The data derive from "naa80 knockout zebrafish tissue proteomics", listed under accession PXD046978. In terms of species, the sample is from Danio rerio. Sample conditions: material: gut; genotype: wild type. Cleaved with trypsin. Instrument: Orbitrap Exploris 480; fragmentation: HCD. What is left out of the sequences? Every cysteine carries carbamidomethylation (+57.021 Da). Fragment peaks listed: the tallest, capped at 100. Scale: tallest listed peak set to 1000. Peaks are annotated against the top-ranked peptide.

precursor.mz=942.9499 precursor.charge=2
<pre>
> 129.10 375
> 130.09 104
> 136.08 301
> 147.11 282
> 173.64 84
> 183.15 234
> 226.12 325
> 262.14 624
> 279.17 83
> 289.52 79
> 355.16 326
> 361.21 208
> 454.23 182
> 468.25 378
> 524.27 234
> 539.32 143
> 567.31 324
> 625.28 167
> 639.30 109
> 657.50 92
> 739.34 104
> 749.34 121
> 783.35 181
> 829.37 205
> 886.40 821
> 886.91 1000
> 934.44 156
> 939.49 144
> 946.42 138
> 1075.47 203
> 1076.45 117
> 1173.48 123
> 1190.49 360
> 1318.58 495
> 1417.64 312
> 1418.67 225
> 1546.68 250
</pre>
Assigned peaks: 129.10 y1-H2O+, 130.09 y1-NH3+, 136.08 Imm-Y, 147.11 y1+, 183.15 a2+, 226.12 internal PQ, 262.14 y2+, 355.16 internal PQE, 361.21 y3+, 454.23 internal PQEV, 468.25 b4+, 524.27 y4+, 539.32 a5+, 567.31 b5+, 639.30 y5+, 783.35 y7+, 829.37 y14-NH3++, 886.40 y15++, 886.91 y15++ 13C, 934.44 prec-NH3++, 939.49 b8+, 946.42 y8+, 1075.47 y9+, 1173.48 y10-NH3+, 1190.49 y10+, 1318.58 y11+, 1417.64 y12+, 1546.68 y13+
Peptide candidates:
1. LPQEVKDEYGSDYVDK	99%
Modifications: none | Monoisotopic mass: 1883.8789 Da | Error: +3.4 ppm | Bond coverage: 13 of 15 | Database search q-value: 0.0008 | Protein: Dehydrogenase/reductase SDR family member 9 (dhrs9, Q6PBR3) | Neutral mass: 1883.885 Da | Order not fixed by the main ion series: P2-Q3, G10-S11